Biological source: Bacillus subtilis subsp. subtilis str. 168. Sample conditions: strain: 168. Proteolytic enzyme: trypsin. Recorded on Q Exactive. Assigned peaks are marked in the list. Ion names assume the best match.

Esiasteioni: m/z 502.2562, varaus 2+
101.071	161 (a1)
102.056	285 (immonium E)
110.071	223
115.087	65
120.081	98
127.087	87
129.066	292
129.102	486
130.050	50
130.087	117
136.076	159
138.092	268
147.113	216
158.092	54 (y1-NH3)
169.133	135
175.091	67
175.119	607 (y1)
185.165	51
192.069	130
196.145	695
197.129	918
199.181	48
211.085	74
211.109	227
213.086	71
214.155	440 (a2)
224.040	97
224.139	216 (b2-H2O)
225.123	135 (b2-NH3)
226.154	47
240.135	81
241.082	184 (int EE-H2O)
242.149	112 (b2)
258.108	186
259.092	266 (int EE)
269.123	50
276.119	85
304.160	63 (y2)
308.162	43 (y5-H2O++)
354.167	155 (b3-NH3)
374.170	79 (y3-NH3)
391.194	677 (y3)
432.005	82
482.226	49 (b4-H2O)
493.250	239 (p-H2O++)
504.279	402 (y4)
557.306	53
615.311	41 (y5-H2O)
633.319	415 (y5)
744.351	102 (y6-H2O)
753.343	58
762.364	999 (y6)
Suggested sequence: QIEEISER (99%)
Elemental formula: C41H70N12O17 | Monoisotopic mass: 1002.4982 Da | Precursor error: -0.3 ppm | Share of listed intensity explained: 52% | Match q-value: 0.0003 | Protein: Uncharacterized protein YnbB (ynbB, P94479) | Position in protein: 28-35 | Neutral mass: 1002.498 Da